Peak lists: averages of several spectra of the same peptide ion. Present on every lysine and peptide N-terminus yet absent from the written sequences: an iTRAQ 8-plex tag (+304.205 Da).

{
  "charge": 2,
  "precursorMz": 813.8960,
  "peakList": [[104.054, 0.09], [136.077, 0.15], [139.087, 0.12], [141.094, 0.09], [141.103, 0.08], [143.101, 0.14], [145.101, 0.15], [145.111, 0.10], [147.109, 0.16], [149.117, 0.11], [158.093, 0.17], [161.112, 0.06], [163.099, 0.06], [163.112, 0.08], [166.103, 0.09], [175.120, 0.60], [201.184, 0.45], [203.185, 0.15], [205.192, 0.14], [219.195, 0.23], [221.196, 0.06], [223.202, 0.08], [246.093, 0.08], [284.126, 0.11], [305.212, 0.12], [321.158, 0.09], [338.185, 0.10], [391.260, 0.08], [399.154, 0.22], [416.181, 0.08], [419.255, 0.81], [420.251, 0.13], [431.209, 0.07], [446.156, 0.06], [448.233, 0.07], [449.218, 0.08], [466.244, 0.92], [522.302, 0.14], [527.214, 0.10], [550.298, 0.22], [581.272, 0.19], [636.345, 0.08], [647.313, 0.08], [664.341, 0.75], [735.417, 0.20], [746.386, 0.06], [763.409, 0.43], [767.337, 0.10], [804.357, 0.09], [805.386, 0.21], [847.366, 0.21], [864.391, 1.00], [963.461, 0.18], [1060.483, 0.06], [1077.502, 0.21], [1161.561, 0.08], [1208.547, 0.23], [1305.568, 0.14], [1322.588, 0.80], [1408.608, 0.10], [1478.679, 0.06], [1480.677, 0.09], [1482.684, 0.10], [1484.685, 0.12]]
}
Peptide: NMNVPGEDQYR
P(correct): 0.99
Alternatives: none found
Modified residues: only the fixed ones
Molecular formula: C61[13C]7H107N20[15N]O23S
Monoisotopic mass: 1625.7775 Da
Bonds covered: 9 of 10
Residues the ladder does not order: G6-E7
Ions assigned: {"immonium M": 104.05, "immonium Y": 136.08, "y1-NH3": 158.09, "y1": 175.12, "internal MN": 246.09, "internal PGE": 284.13, "tag ion": 305.21, "y2-NH3": 321.16, "y2": 338.19, "a1": 391.26, "internal PGED": 399.15, "b1": 419.26, "b1 13C": 420.25, "y3-H2O": 448.23, "y3-NH3": 449.22, "y3": 466.24, "a2": 522.30, "internal PGEDQ": 527.21, "b2": 550.30, "y4": 581.27, "a3": 636.35, "b3-NH3": 647.31, "b3": 664.34, "a4": 735.42, "b4-NH3": 746.39, "b4": 763.41, "y6": 767.34, "precursor-NH3++": 805.39, "y7-NH3": 847.37, "y7": 864.39, "y8": 963.46, "y9-NH3": 1060.48, "y9": 1077.50, "b8": 1161.56, "y10": 1208.55}

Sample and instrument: Taxonomy: Escherichia coli. Fragmentation mode: HCD.